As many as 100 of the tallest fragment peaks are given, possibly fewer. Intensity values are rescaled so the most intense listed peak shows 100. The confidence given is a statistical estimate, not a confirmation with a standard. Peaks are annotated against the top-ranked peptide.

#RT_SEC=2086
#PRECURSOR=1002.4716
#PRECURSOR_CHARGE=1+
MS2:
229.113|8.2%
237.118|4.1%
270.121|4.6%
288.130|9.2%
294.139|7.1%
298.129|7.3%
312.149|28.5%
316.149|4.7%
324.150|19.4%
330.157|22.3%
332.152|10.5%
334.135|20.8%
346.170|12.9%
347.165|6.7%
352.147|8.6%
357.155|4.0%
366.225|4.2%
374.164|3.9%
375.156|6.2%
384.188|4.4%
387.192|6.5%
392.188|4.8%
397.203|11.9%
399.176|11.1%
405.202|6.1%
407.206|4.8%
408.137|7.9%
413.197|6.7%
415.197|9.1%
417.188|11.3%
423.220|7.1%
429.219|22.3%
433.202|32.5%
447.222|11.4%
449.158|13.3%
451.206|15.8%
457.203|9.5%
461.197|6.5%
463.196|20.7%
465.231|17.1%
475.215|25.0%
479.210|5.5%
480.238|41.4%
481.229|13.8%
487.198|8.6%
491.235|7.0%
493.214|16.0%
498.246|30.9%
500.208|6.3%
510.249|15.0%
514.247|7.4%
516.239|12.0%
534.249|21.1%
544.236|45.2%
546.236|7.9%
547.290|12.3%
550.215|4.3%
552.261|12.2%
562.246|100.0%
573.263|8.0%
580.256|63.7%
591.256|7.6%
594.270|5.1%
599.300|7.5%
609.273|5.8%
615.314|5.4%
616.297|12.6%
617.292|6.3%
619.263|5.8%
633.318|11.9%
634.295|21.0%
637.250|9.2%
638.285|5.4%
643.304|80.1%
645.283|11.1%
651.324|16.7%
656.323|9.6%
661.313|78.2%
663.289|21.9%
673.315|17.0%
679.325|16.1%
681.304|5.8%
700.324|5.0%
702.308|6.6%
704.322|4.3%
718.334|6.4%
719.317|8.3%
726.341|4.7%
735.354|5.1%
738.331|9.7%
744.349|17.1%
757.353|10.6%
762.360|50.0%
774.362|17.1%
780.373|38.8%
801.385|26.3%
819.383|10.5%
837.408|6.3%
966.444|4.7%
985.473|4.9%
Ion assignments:
- b2, 229.113
- y3, 324.150
- b3, 330.157
- int TYS-H2O, 334.135
- int TYS, 352.147
- y4-H2O, 405.202
- y4, 423.220
- a4, 465.231
- b4-H2O, 475.215
- b4, 493.214
- y5, 510.249
- a5, 552.261
- b5-H2O, 562.246
- b5, 580.256
- a6, 651.324
- b6-H2O, 661.313
- y6, 673.315
- b6, 679.325
- b7-H2O, 762.360
- y7, 774.362
- b7, 780.373
- b8-H2O, 819.383
- b8, 837.408
Suggested sequence: EVTYSVTGF
Match probability: 99%
Mass error: -6.2 ppm | Matched intensity: 40% | Taxon: Homo sapiens | Order taken from the database: E1-V2

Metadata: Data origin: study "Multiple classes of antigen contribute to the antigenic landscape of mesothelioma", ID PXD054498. Source species: Homo sapiens. Experimental condition: material: pleural effusion cells; clinical group: epithelioid malignant pleural mesothelioma; extract: HLA class I peptides (W6/32 immunoprecipitation). Digestion: none; peptides measured without protease treatment. The spectra were recorded on Bruker Daltonics timsTOF series.